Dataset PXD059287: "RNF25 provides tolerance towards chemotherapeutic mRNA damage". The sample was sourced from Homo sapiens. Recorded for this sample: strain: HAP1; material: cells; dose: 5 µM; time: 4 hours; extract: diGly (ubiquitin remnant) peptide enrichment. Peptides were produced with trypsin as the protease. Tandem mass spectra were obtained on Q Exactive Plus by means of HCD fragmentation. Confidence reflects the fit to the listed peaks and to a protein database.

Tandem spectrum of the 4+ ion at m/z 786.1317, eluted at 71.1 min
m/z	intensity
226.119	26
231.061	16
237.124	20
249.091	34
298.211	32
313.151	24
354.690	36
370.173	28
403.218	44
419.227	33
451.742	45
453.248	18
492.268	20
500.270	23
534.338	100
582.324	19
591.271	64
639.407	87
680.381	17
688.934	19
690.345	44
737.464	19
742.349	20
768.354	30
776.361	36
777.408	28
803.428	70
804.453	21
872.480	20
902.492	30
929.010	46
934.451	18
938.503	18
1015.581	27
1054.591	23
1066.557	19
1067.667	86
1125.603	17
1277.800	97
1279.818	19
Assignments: y10^2 = 534.338 | y12 = 1277.800 | y12^2 = 639.407 | y10 = 1067.667 | b7 = 776.361 | b2 = 249.091 | internal AIL = 298.211 | y14^2 = 737.464 | y13^2 = 688.934 | y18^2 = 938.503
Rank 1: TM(+15.99)LEDLGMDDEGDDDPVPLPNVNAAILKK (80%); or TMLEDLGM(+15.99)DDEGDDDPVPLPNVNAAILKK (10%)
The site of the modification is ambiguous.
Species: Homo sapiens
Observed mass: 3140.498 Da